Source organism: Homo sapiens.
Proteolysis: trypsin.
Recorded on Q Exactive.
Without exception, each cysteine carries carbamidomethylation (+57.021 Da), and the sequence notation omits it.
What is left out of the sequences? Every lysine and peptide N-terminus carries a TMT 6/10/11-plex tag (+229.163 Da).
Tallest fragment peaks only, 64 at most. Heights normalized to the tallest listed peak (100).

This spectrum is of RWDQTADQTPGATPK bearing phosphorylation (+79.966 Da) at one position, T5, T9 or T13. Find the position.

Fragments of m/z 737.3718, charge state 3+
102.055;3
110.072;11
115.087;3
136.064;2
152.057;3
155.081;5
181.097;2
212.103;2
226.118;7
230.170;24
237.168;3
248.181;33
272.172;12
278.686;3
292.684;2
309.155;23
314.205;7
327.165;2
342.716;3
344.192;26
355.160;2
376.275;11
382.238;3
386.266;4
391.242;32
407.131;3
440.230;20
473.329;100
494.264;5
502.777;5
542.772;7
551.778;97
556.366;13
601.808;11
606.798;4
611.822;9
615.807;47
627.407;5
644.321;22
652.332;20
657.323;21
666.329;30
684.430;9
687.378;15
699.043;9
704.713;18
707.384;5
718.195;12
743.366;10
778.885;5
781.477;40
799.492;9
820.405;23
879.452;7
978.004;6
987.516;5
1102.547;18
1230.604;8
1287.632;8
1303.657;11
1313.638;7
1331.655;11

The location is T13: RWDQTADQTPGAT[Phospho]PK. On the basis of y6++ at 440.230, b9++ at 666.329 and b9 at 1331.655, the site that fits is T13, not T9. Checked against b7++ at 551.778, b8++ at 615.807 and b9++ at 666.329: T13 fits, no fit for T5.

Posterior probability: 99%
Annotation: {"internal-PG": 155.081, "internal-PGA": 226.118, "intact tag": 230.170, "y2++": 237.168, "y3-H3PO4++": 278.686, "internal-QTP-H2O": 309.155, "y4-H3PO4++": 314.205, "internal-QTP": 327.165, "y5-H3PO4++": 342.716, "b3++": 344.192, "y1": 376.275, "y6-H3PO4++": 391.242, "internal-PGAT[Phospho]": 407.131, "y6++": 440.230, "y2": 473.329, "b6++": 494.264, "b7-H2O++": 542.772, "b7++": 551.778, "y3-H3PO4": 556.366, "b8-H2O++": 606.798, "b8++": 615.807, "y4-H3PO4": 627.407, "b9-H2O++": 657.323, "b9++": 666.329, "y5-H3PO4": 684.430, "b3": 687.378, "prec-H3PO4+++": 704.713, "b11++": 743.366, "b12++": 778.885, "y6-H3PO4": 781.477, "b13-H3PO4++": 820.405, "y6": 879.452, "b6": 987.516, "b7": 1102.547, "b8": 1230.604, "a9": 1303.657, "b9-H2O": 1313.638, "b9": 1331.655}